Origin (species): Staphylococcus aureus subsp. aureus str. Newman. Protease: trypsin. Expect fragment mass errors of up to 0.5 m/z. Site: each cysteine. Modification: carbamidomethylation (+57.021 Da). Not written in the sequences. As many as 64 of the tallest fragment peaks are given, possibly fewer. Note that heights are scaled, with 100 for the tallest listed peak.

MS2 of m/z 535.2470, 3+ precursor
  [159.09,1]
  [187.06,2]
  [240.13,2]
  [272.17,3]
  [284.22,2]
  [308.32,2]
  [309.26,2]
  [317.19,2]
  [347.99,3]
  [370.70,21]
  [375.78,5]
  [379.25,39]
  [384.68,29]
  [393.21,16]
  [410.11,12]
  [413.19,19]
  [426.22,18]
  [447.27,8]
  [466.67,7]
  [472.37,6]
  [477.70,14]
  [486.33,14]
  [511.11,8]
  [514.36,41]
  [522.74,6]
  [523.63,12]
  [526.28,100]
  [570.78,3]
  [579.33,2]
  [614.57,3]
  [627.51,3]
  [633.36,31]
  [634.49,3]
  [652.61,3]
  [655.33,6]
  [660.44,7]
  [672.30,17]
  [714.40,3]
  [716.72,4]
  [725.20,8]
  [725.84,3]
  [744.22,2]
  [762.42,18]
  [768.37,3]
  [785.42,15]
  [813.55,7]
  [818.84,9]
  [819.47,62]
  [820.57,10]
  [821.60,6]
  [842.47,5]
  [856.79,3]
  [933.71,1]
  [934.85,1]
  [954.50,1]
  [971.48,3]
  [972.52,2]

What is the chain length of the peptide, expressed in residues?
13 amino acid residues.

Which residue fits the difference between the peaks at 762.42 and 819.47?
Peak-to-peak difference 57.05; matches glycine (G), residue mass 57.02.

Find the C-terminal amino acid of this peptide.
Lysine, K.

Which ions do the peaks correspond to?
imm. W = 159.09, y2 = 284.22, b7^2 = 393.21, y6^2 = 410.11, b4-17 = 426.22, y3 = 447.27, b9-18^2 or b9-17^2 = 477.70, b9^2 = 486.33, y8^2 = 523.63, b10^2 = 579.33, y4 = 633.36, y4 iso1 = 634.49, b6-17 = 655.33, b6 = 672.30, b12^2 = 725.20, y5 = 762.42, b7-17 = 768.37, b7 = 785.42, y6 = 819.47, y6 iso1 = 820.57, b8 = 842.47, b9 = 971.48, b9 iso1 = 972.52

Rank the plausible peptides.
1) AFHSDNLGEWYEK[Label:13C(6)15N(2)] | confident, 99%

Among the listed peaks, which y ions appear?
y2, y3, y4, y5, y6 and y8.